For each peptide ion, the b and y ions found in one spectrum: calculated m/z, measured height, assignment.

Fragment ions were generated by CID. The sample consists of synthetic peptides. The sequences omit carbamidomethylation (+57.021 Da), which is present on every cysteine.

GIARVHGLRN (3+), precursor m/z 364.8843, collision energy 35
171.11(40) "b2+"
298.67(30) "y5++"
317.69(180) "b6++"
346.20(70) "b7++"
398.25(10) "b4+"
402.25(20) "y3+"
426.25(40) "y7++"
459.27(140) "y4+"
461.77(999) "y8++"
497.32(20) "b5+"

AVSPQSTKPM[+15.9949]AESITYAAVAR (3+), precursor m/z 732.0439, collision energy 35
258.14(48) "b3+"
345.22(95) "y3+"
416.26(190) "y4+"
483.26(48) "b5+"
487.30(285) "y5+"
622.30(48) "b12++"
650.36(381) "y6+"
665.82(95) "b13++"
671.34(95) "b7+"
698.35(190) "y13++"
722.36(143) "b14++"
751.41(666) "y7+"
762.40(95) "y14++"
772.88(95) "b15++"
799.43(95) "b8+"
812.92(143) "y15++"
854.42(48) "b16++"
856.44(333) "y16++"
864.49(95) "y8+"
889.94(95) "b17++"
920.47(143) "y17++"
925.45(95) "b18++"
951.53(143) "y9+"
968.99(999) "y18++"
1012.51(951) "y19++"

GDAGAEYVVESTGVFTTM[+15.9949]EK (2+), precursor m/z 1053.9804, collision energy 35
423.19(70) "y3+"
501.19(50) "b6+"
524.24(150) "y4+"
625.29(310) "y5+"
664.26(110) "b7+"
672.82(30) "y12++"
763.33(340) "b8+"
772.35(999) "y6+"
803.89(20) "y14++"
862.39(370) "b9+"
868.41(30) "y15++"
871.42(220) "y7+"
903.93(30) "y16++"
928.44(879) "y8+"
932.44(40) "y17++"
967.96(50) "y18++"
991.44(480) "b10+"
1025.47(230) "y19++"
1029.49(390) "y9+"
1078.47(150) "b11+"
1116.52(849) "y10+"
1179.52(180) "b12+"
1236.54(100) "b13+"
1245.57(909) "y11+"
1335.61(460) "b14+"
1344.64(929) "y12+"
1443.70(350) "y13+"
1482.67(210) "b15+"
1583.72(100) "b16+"
1606.77(170) "y14+"
1684.77(50) "b17+"
1735.81(50) "y15+"
1831.81(30) "b18+"
1960.85(30) "b19+"

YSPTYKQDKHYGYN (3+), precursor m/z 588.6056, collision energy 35
251.10(128) "b2+"
391.19(29) "y6++"
516.21(29) "y4+"
576.78(157) "y9++"
653.27(14) "y5+"
658.31(43) "y10++"
708.83(29) "y11++"
734.85(29) "b12++"
740.36(43) "b6+"
757.36(999) "y12++"
781.36(14) "y6+"
800.87(143) "y13++"
816.38(200) "b13++"
983.45(14) "b8+"

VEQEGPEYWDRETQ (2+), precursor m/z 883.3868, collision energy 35
357.18(50) "b3+"
377.17(10) "y3+"
486.22(140) "b4+"
533.27(220) "y4+"
543.24(90) "b5+"
612.27(20) "y9++"
640.29(30) "b6+"
648.29(380) "y5+"
695.31(10) "b11++"
705.30(50) "y11++"
759.83(40) "b12++"
769.34(979) "b7+"
810.35(999) "b13++"
833.85(60) "y13++"
834.37(599) "y6+"
932.40(170) "b8+"
997.44(330) "y7+"
1118.48(160) "b9+"
1126.48(30) "y8+"
1223.53(480) "y9+"
1233.51(120) "b10+"
1280.55(539) "y10+"
1389.61(70) "b11+"
1409.60(180) "y11+"
1518.65(200) "b12+"
1537.66(20) "y12+"
1619.70(200) "b13+"

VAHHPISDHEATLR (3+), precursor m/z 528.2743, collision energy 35
175.12(42) "y1+"
308.17(271) "b3+"
328.19(42) "b6++"
363.70(333) "y6++"
389.25(62) "y3+"
421.21(62) "y7++"
429.22(42) "b8++"
445.23(229) "b4+"
460.29(375) "y4+"
464.73(167) "y8++"
497.75(146) "b9++"
521.27(21) "y9++"
562.27(167) "b10++"
569.80(999) "y10++"
589.33(291) "y5+"
597.79(42) "b11++"
638.33(936) "y11++"
648.31(21) "b12++"
655.37(42) "b6+"
706.86(250) "y12++"
726.39(104) "y6+"
742.40(62) "b7+"
841.42(21) "y7+"
857.43(125) "b8+"
928.45(146) "y8+"
1041.53(62) "y9+"
1138.59(83) "y10+"

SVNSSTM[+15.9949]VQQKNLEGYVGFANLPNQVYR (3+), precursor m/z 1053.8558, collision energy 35
338.18(30) "y2+"
437.25(20) "y3+"
565.31(10) "y4+"
679.35(20) "y5+"
689.37(30) "y12++"
717.36(30) "b13++"
770.90(20) "y13++"
776.40(999) "y6+"
781.88(30) "b14++"
799.41(30) "y14++"
810.39(50) "b15++"
822.37(30) "b8+"
863.93(20) "y15++"
889.49(170) "y7+"
891.92(100) "b16++"
920.47(20) "y16++"
941.45(210) "b17++"
950.42(40) "b9+"
969.96(50) "b18++"
977.49(20) "y17++"
1003.53(260) "y8+"
1041.54(20) "y18++"
1043.50(50) "b19++"
1074.57(190) "y9+"
1078.48(50) "b10+"
1105.57(10) "y19++"
1136.04(150) "b21++"
1169.60(30) "y20++"
1192.58(899) "b22++"
1206.58(20) "b11+"
1221.64(90) "y10+"
1278.66(340) "y11+"
1292.65(20) "y22++"
1298.13(10) "b24++"
1320.62(20) "b12+"
1343.18(10) "y23++"
1362.16(30) "b25++"
1377.73(70) "y12+"
1386.69(20) "y24++"
1411.69(110) "b26++"
1430.21(20) "y25++"
1433.71(30) "b13+"
1493.22(100) "b27++"
1562.75(40) "b14+"
1597.81(20) "y14+"
1782.83(20) "b16+"

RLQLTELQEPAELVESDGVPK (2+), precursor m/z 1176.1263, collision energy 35
398.25(20) "b3+"
400.26(130) "y4+"
511.34(40) "b4+"
602.31(90) "y6+"
604.84(30) "b10++"
612.38(50) "b5+"
620.82(20) "y12++"
640.35(20) "b11++"
704.88(70) "b12++"
731.36(70) "y7+"
741.43(150) "b6+"
749.38(20) "y14++"
761.42(80) "b13++"
805.92(10) "y15++"
810.95(30) "b14++"
830.43(60) "y8+"
854.51(100) "b7+"
870.44(20) "y16++"
875.47(40) "b15++"
918.99(20) "b16++"
943.51(120) "y9+"
976.50(40) "b17++"
982.57(320) "b8+"
1005.01(130) "b18++"
1041.53(30) "y19++"
1054.55(160) "b19++"
1072.55(70) "y10+"
1098.08(80) "y20++"
1103.07(50) "b20++"
1111.61(999) "b9+"
1240.64(330) "y12+"
1279.70(100) "b11+"
1369.68(80) "y13+"
1408.74(260) "b12+"
1497.74(60) "y14+"
1521.83(140) "b13+"
1610.83(70) "y15+"
1620.90(240) "b14+"
1739.87(30) "y16+"
1749.94(180) "b15+"
1836.97(50) "b16+"
1840.92(20) "y17+"
1952.00(490) "b17+"
1954.00(120) "y18+"

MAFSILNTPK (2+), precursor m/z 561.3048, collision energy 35
203.08(224) "b2+"
244.17(122) "y2+"
345.21(163) "y3+"
350.15(285) "b3+"
386.73(20) "y7++"
437.19(122) "b4+"
459.26(347) "y4+"
460.27(632) "y8++"
495.78(41) "y9++"
550.27(184) "b5+"
572.34(999) "y5+"
663.35(143) "b6+"
685.42(347) "y6+"
772.46(591) "y7+"
777.40(61) "b7+"
878.44(61) "b8+"
919.52(775) "y8+"
990.56(122) "y9+"

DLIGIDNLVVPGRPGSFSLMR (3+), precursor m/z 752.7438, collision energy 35
229.12(20) "b2+"
342.20(40) "b3+"
399.22(40) "b4+"
512.31(50) "b5+"
525.78(10) "y9++"
554.29(20) "y10++"
602.82(999) "y11++"
627.33(10) "b6+"
652.35(460) "y12++"
653.34(70) "y5+"
681.89(50) "b13++"
701.88(230) "y13++"
740.38(40) "y6+"
741.38(20) "b7+"
758.93(10) "b15++"
815.45(70) "y15++"
854.46(50) "b8+"
872.96(430) "y16++"
894.45(60) "y8+"
929.50(120) "y17++"
953.53(100) "b9+"
958.01(839) "y18++"
1014.56(130) "y19++"
1052.60(200) "b10+"

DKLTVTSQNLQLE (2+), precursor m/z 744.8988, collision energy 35
244.13(40) "b2+"
261.14(220) "y2+"
329.69(20) "b6++"
357.21(80) "b3+"
389.20(100) "y3+"
437.24(20) "b8++"
458.26(120) "b4+"
494.26(20) "b9++"
502.29(100) "y4+"
550.80(70) "b10++"
557.33(669) "b5+"
614.83(310) "b11++"
616.33(210) "y5+"
658.38(360) "b6+"
671.37(999) "b12++"
687.39(210) "y12++"
831.42(300) "y7+"
873.47(230) "b8+"
932.47(859) "y8+"
987.51(150) "b9+"
1031.54(190) "y9+"
1100.59(300) "b10+"
1132.58(100) "y10+"
1228.65(719) "b11+"
1245.67(90) "y11+"
1341.74(40) "b12+"

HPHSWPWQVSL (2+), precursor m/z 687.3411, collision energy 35
219.13(57) "y2+"
235.12(132) "b2+"
318.20(38) "y3+"
371.67(75) "b6++"
372.18(151) "b3+"
446.26(38) "y4+"
528.74(528) "b8++"
570.29(57) "y9++"
578.28(999) "b9++"
621.79(415) "b10++"
632.34(19) "y5+"
645.29(207) "b5+"
729.39(245) "y6+"
742.34(38) "b6+"
928.42(75) "b7+"
1056.48(151) "b8+"
1139.56(189) "y9+"
1155.55(38) "b9+"